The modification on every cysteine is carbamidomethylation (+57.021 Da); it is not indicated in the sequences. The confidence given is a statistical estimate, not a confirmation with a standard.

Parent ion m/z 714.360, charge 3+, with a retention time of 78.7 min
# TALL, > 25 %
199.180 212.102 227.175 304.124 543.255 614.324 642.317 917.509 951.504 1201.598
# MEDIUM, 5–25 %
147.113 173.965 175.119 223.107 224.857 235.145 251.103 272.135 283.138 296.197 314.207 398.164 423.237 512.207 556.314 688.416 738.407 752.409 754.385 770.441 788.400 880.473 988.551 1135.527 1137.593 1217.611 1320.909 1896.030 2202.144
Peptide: RDPSSVPNADNAFTLFYVK
Match probability: 0.99
Modified residues: none
Intensity explained: 41%
Backbone bonds with an ion: 9 of 18
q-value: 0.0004
Protein: Conserved oligomeric Golgi complex subunit 3 (COG3, E1BGA6)
Residues: 282-300
Order not fixed by the main ion series: R1-D2, P3-S5, P7-A9, D10-N11, T14-L15, F16-V18
Peak annotations: 147.11: y1+; 272.14: b2+; 283.14: internal PNA; 398.16: internal PNAD; 512.21: internal PNADN; 543.26: b5+; 556.31: y4+; 614.32: a6+; 642.32: b6+; 770.44: y6+; 917.51: y7+; 988.55: y8+; 1135.53: b11-H2O+; 1217.61: y10+
Another precursor seems to contribute: IISYAQGFM[+15.9949]LLR, charge 2, m/z 714.39; its peaks: 175.12: y1+; 227.18: b2+; 314.21: b3+; 752.41: y6+; 880.47: y7+; 951.50: y8+; 1201.60: y10+

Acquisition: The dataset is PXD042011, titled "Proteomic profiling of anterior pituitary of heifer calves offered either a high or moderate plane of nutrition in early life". Material from Bos taurus was analysed. The sample: material: anterior pituitary; time: 21 weeks of age. Protease for the digest: trypsin. These are HCD spectra acquired on Q Exactive HF.